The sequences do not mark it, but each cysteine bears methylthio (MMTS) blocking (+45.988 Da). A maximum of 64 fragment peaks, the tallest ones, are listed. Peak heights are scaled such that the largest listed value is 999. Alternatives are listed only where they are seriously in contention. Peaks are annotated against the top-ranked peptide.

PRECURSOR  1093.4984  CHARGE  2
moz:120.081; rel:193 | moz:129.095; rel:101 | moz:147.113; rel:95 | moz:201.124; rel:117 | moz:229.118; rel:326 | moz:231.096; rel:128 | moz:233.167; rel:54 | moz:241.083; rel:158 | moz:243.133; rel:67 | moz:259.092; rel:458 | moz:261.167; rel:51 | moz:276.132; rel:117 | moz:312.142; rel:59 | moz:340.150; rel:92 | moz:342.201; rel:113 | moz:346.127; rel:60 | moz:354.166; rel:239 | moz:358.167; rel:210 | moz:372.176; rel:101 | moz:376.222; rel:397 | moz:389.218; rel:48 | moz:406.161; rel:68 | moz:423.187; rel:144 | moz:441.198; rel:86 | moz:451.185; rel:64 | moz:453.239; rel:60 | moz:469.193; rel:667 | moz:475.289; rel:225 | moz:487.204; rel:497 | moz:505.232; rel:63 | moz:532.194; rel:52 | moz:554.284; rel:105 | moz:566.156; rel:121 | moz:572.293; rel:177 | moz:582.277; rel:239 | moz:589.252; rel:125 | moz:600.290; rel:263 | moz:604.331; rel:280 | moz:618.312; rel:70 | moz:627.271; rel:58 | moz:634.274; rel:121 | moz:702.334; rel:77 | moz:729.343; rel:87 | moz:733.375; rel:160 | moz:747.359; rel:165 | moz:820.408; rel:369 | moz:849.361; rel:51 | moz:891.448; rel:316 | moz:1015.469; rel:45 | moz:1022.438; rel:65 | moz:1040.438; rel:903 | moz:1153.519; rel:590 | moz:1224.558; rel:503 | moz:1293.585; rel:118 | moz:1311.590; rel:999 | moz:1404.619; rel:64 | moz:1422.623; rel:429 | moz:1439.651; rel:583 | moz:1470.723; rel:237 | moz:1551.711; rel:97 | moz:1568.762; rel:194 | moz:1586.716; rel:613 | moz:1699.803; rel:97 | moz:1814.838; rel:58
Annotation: 147.113 (y1 +K), 376.222 (y3 +TQ), 475.289 (y4 +V), 604.331 (y5 +E), 733.375 (y6 +E), 820.408 (y7 +S), 891.448 (y8 +A), 1040.438 (y9 +C), 1153.519 (y10 +I), 1224.558 (y11 +A), 1311.590 (y12 +S), 1439.651 (y13 +Q), 1586.716 (y14 +F), 1699.803 (y15 +L), 1814.838 (y16 +D), 259.092 (b2 +EE), 372.176 (b3 +L), 487.204 (b4 +D), 600.290 (b5 +L), 747.359 (b6 +F), 1022.438 (y9-H2O), 1293.585 (y12-H2O), 1422.623 (y13-NH3), 241.083 (b2-H2O), 354.166 (b3-H2O), 469.193 (b4-H2O), 582.277 (b5-H2O), 729.343 (b6-H2O), 1015.469 (b9-H2O), 231.096 (a2), 572.293 (a5), 201.124 (int. VT), 229.118 (int. LD), 243.133 (int. EL), 276.132 (int. FQ), 342.201 (int. LDL), 346.127 (int. SEE), 389.218 (int. LFQ), 120.081 (imm(F))
Candidate: EELDLFQSAICASEEVTQK
Probability: 99%
Elemental formula: C92H148N22O35S2
Calculated monoisotopic mass: 2184.9919 Da
Error: -4.4 ppm
Backbone bonds with an ion: 16 of 18
Observed mass: 2184.982 Da
Residues the ladder does not order: T17-Q18

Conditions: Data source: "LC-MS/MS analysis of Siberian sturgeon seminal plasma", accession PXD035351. Taxon: Acipenser baerii. Proteolytic enzyme: trypsin. Measured on Orbitrap Exploris 480.